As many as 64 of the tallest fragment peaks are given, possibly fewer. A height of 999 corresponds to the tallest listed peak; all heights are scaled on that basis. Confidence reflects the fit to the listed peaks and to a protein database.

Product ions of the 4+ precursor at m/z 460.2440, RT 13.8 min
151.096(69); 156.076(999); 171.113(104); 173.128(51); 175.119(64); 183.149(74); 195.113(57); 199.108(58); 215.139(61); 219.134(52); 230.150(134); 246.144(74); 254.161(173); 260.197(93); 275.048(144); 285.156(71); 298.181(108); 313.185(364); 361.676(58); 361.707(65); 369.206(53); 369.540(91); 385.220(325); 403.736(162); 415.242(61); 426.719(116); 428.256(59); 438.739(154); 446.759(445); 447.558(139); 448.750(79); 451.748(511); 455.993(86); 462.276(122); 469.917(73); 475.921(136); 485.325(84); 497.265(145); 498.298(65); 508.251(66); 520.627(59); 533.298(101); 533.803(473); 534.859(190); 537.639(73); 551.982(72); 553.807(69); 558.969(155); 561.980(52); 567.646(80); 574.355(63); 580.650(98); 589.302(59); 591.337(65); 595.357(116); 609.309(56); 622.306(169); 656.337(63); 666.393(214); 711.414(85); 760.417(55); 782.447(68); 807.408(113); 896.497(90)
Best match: YDERSVHKVEPITKH
How sure: confident
Other possibilities: nothing close
Modifications: none
Elemental formula: C81H128N24O25
Theoretical neutral mass: 1836.9482 Da
Mass error: -0.7 ppm
Matched intensity: 26%
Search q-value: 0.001
Protein match: Proteasome subunit alpha type-2 (PSMA2, P25787)
Taxon: Homo sapiens
Measured neutral mass: 1836.947 Da
Order not fixed by the main ion series: E3-K8, V9-E10, T13-K14
Fragment ions:
151.096(69) n/a; 156.076(999) y1; 171.113(104) n/a; 173.128(51) n/a; 175.119(64) n/a; 183.149(74) n/a; 195.113(57) n/a; 199.108(58) n/a; 215.139(61) n/a; 219.134(52) n/a; 230.150(134) n/a; 246.144(74) n/a; 254.161(173) n/a; 260.197(93) n/a; 275.048(144) n/a; 285.156(71) n/a; 298.181(108) y5^2; 313.185(364) n/a; 361.676(58) n/a; 361.707(65) n/a; 369.206(53) n/a; 369.540(91) n/a; 385.220(325) y3; 403.736(162) n/a; 415.242(61) n/a; 426.719(116) n/a; 428.256(59) n/a; 438.739(154) n/a; 446.759(445) n/a; 447.558(139) b11^3; 448.750(79) n/a; 451.748(511) n/a; 455.993(86) n/a; 462.276(122) n/a; 469.917(73) n/a; 475.921(136) n/a; 485.325(84) n/a; 497.265(145) n/a; 498.298(65) y4; 508.251(66) b8^2; 520.627(59) y13^3; 533.298(101) n/a; 533.803(473) n/a; 534.859(190) n/a; 537.639(73) n/a; 551.982(72) n/a; 553.807(69) n/a; 558.969(155) y14^3; 561.980(52) n/a; 567.646(80) n/a; 574.355(63) n/a; 580.650(98) n/a; 589.302(59) n/a; 591.337(65) n/a; 595.357(116) y5; 609.309(56) n/a; 622.306(169) b10^2; 656.337(63) n/a; 666.393(214) n/a; 711.414(85) n/a; 760.417(55) n/a; 782.447(68) n/a; 807.408(113) n/a; 896.497(90) n/a

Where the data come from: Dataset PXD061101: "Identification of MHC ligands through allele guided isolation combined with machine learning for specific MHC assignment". The sample was sourced from Homo sapiens. No enzymatic digestion preceded the measurement of these peptides. Instrument used: Q Exactive. Fragmentation used: HCD.